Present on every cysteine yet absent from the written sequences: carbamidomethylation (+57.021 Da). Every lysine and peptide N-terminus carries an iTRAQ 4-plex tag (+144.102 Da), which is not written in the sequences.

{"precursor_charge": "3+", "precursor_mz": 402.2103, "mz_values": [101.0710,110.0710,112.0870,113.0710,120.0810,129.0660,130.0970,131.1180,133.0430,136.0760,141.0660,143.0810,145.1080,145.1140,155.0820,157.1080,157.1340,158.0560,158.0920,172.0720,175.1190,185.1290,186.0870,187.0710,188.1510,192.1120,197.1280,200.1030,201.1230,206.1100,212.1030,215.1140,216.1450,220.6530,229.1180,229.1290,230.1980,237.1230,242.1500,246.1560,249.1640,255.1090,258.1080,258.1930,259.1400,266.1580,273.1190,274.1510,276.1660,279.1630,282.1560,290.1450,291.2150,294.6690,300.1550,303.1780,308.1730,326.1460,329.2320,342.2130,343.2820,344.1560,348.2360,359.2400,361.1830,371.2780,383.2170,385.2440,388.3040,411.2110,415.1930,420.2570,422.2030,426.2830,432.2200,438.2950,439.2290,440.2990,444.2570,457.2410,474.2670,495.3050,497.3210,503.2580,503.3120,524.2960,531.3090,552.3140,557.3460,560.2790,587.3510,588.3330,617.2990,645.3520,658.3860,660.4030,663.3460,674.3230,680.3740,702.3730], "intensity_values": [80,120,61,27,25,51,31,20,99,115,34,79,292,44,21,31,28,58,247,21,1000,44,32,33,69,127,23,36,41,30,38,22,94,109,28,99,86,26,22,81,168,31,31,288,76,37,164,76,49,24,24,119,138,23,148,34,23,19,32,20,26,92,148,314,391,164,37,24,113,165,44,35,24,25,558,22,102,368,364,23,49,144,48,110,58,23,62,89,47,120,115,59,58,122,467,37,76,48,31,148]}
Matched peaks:
  175.1190 y1
  290.1450 y2
  361.1830 y3
  432.2200 y4
  503.2580 y5
  560.2790 y6
  617.2990 y7
  674.3230 y8
  258.1930 b1
  371.2780 b2
  531.3090 b3
  588.3330 b4
  645.3520 b5
  702.3730 b6
  157.1080 y1-H2O
  158.0920 y1-NH3
  273.1190 y2-NH3
  344.1560 y3-NH3
  415.1930 y4-NH3
  230.1980 a1
  343.2820 a2
  503.3120 a3
  172.0720 int(GGG)
  186.0870 int(GGA)
  200.1030 int(GAA)
  258.1080 int(AAD)
  112.0870 R-NH3 immonium
  133.0430 C(cam) immonium
  145.1080 tag ion
ID: LLCGGGAAADR
Reliability: 0.99
Alternative assignments: n/a
Precursor mass error: -5.1 ppm | Backbone bonds with an ion: 10 of 10 | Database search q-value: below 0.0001 | Protein: Aldehyde dehydrogenase, mitochondrial (Aldh2, P47738) | Protein positions: 386-396 | Organism: Mus musculus | Measured neutral mass: 1203.609 Da | Residues whose order the peaks leave open: none

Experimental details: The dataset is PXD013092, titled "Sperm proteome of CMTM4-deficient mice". Organism: Mus musculus. Recorded for this sample: material: sperm; itraq mix: Cmtm4 knockout and wild type. Peptides were generated by digestion with trypsin. These spectra were measured on Q Exactive.